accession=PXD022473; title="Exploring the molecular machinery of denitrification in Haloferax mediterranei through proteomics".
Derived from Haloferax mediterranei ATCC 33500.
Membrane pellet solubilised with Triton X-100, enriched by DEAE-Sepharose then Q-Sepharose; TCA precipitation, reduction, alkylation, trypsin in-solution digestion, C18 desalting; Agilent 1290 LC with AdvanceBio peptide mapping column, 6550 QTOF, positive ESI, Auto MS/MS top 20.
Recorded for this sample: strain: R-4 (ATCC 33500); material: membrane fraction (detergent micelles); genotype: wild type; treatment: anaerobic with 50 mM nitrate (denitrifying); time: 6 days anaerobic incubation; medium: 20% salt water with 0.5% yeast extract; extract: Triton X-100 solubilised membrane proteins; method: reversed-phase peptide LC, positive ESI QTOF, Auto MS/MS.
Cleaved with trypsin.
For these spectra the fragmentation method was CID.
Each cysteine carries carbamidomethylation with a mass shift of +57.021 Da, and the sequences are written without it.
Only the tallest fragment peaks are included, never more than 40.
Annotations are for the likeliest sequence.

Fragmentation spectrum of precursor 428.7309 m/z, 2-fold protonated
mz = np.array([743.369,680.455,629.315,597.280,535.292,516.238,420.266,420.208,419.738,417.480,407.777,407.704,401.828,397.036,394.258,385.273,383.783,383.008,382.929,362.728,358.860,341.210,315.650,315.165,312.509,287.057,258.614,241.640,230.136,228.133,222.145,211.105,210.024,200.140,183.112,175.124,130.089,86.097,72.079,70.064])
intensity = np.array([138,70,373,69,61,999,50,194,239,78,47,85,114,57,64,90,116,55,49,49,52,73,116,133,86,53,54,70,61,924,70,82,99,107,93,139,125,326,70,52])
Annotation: 516.238 is y4 | 629.315 is y5 | 315.165 is y5++ | 743.369 is y6 | 228.133 is b2 | 211.105 is b2-NH3 | 200.140 is a2 | 70.064 is imm(P) | 86.097 is imm(L/I)
Sequences that fit:
  LNIPEDR (0.80)
  something unlisted (0.20)